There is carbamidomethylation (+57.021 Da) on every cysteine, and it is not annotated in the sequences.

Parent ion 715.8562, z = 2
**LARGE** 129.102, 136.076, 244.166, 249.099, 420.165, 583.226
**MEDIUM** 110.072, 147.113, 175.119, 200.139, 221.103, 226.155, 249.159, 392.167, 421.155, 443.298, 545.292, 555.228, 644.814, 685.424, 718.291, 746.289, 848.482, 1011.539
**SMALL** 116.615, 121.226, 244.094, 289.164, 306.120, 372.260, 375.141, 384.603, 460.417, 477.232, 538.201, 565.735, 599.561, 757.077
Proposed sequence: (pyro)-QHGNYYLEAKPK
Reliability: very high, 99%
Competing matches: none in contention
PTMs: cyclisation to pyroglutamate on the N-terminus
Molecular formula: C66H95N17O19
Explained intensity: 84%
Bonds covered: 9 of 11
Measured neutral mass: 1429.698 Da
Fragment ions: y1 at 147.113; y2 at 244.166; y3 at 372.260; y4 at 443.298; y6 at 685.424; y7 at 848.482; b2 at 249.099; b3 at 306.120; b4 at 420.165; b5 at 583.226; b6 at 746.289; y1-H2O at 129.102; y2-H2O at 226.155; a2 at 221.103; a4 at 392.167; a5 at 555.228; a6 at 718.291; internal AK at 200.139; internal YLEA at 477.232; Imm-H at 110.072; Imm-Y at 136.076

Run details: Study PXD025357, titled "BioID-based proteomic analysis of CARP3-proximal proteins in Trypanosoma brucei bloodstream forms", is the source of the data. This one is from Trypanosoma brucei. Proteins were cut into peptides with trypsin. The peptides were measured on Q Exactive. Charge deconvolution was applied to those fragments whose charge was readable.